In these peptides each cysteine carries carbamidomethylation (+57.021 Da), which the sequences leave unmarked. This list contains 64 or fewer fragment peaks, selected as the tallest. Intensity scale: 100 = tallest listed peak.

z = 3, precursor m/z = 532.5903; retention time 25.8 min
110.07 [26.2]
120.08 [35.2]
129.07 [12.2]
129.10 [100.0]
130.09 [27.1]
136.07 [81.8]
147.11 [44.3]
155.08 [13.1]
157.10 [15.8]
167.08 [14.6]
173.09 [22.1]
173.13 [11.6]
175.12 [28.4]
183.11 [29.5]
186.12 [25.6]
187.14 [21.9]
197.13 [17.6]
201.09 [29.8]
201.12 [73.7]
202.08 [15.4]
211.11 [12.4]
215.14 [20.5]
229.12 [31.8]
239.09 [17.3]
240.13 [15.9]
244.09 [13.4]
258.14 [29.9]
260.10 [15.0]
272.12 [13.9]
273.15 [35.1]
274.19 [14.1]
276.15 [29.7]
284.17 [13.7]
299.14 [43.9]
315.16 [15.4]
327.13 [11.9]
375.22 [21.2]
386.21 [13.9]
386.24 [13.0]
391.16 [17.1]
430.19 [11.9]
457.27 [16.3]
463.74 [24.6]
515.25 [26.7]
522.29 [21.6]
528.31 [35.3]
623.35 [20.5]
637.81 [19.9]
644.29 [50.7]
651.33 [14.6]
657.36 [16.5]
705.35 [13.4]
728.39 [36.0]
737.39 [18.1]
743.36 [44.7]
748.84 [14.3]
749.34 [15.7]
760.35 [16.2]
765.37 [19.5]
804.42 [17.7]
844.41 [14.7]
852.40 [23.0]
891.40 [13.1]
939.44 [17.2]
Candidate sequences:
- VGKEDQSSNEFVEK - 0.99
Modified residues: none
Intensity explained: 29%
Bonds covered: 10 of 13
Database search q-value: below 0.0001
From protein: Sorting nexin-2 (SNX2, A0A671UT52)
Location: 211-224
Taxon: Sparus aurata
Observed mass: 1594.749 Da
Peaks accounted for:
- 129.10: a2
- 147.11: y1
- 120.08: immonium F
- 258.14: y2-H2O
- 276.15: y2
- 130.09: y1-NH3
- 852.40: y7
- 522.29: y4
- 375.22: y3
- 765.37: y6
- 939.44: y8
- 391.16: int(NEF)
- 157.10: b2
- 315.16: int(GKE)
- 651.33: y5
- 748.84: y13^2
- 430.19: int(GKED)

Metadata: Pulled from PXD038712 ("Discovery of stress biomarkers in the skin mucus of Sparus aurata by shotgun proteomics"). The sample under study is from Sparus aurata. The sample: material: skin mucus; treatment: hypoxia. Digested with trypsin. Spectrometer: Q Exactive.